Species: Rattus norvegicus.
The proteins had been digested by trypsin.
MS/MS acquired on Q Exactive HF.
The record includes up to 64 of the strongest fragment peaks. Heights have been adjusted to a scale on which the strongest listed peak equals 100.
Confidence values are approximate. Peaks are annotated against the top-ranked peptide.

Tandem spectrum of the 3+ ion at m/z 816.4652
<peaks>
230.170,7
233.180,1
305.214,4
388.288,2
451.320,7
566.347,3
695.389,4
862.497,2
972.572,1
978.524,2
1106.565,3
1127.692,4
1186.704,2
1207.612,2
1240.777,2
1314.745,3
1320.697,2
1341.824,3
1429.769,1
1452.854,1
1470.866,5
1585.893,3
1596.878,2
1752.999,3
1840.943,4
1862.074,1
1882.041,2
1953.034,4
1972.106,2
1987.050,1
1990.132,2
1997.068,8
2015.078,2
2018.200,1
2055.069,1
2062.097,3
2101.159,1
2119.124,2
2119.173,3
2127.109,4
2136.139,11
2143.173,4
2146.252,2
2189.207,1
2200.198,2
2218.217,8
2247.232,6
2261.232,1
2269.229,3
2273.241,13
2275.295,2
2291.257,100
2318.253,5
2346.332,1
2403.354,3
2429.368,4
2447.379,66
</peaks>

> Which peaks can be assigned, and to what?
y1 +K[TMTpro]	451.320
y2 +D	566.347
y3 +E	695.389
y4 +K[TMTpro]	1127.692
y5 +L	1240.777
y6 +T	1341.824
y7 +E	1470.866
y8 +D	1585.893
y9 +K[TMTpro]	2018.200
y10 +Q	2146.252
y11 +E	2275.295
y12 +A	2346.332
b5	862.497
b7 +DE	1106.565
b8 +T	1207.612
b9 +L	1320.697
b10 +K[TMTpro]	1752.999
b11 +E	1882.041
b12 +D	1997.068
y7-H2O	1452.854
p	2447.379
tag ion	305.214

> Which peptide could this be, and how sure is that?
TAEQK[TMTpro]DETLK[TMTpro]EDK[TMTpro] - high, 99%